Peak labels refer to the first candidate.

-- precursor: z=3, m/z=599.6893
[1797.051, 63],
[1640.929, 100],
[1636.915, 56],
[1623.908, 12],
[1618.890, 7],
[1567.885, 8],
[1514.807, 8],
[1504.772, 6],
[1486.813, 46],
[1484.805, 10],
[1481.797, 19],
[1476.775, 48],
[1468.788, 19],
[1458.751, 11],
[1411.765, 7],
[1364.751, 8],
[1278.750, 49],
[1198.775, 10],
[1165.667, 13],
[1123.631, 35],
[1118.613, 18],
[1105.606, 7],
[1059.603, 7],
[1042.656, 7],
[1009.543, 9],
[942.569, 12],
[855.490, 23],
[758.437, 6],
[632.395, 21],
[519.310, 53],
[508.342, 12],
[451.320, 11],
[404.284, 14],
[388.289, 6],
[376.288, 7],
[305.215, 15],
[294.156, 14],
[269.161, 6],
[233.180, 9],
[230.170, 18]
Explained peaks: 305.215 [whole tag], 376.288 [a1], 404.284 [b1], 451.320 [y1], 508.342 [y2], 519.310 [b2], 632.395 [b3], 758.437 [y4], 855.490 [y5], 942.569 [b6], 1165.667 [y8], 1278.750 [y9], 1797.051 [parent]
Candidate: (+304.21)-VDLPGRPSYGK(+304.21)
How sure: very high
Elemental formula: C69[13C]14H135N17[15N]4O22
Theoretical neutral mass: 1796.0442 Da
Bonds covered: 7 of 10
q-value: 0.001
Organism: Python bivittatus
Precursor neutral mass: 1796.046 Da
Residues whose order the peaks leave open: P4-R6, S8-Y9

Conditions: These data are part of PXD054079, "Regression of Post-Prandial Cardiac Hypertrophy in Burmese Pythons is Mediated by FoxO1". Material from Python bivittatus was analysed. Sample details: material: heart ventricle tissue; mixed: pooled feeding timepoints (TMT multiplex). enzyme=trypsin. Source instrument: Q Exactive HF-X. Fragments with a clear isotope pattern were recalculated as singly charged ions.